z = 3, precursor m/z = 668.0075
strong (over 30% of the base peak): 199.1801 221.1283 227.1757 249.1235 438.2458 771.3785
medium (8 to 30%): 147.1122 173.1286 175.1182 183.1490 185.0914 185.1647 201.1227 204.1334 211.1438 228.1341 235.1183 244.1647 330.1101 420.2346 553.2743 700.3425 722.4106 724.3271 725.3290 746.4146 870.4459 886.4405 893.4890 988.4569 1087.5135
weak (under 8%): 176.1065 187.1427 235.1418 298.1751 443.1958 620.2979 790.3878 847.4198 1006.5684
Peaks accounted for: 147.1122 y_1, 173.1286 int. IS-CO, 183.1490 int. PI-CO, 185.0914 int. SP, 199.1801 a_2, 201.1227 int. IS, 204.1334 y_2, 211.1438 int. PI, 227.1757 b_2, 235.1183 int. PH, 298.1751 int. ISP, 420.2346 y_4-H2O, 438.2458 y_4, 553.2743 y_5, 700.3425 y_6, 771.3785 y_7, 870.4459 y_8
Best hit: LISPISLM(ox)NM(ox)VAFDPHGK
Confidence: 90%
Precursor error: -2.8 ppm
Backbone bonds with an ion: 8 of 17
Precursor neutral mass: 2001.001 Da

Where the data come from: Origin (species): Saccharomyces cerevisiae. Conditions of this sample: material: whole cell lysate, affinity pulldown eluate; medium: YPD; time: mid-exponential phase. Cleaved with trypsin. The instrument was Q Exactive.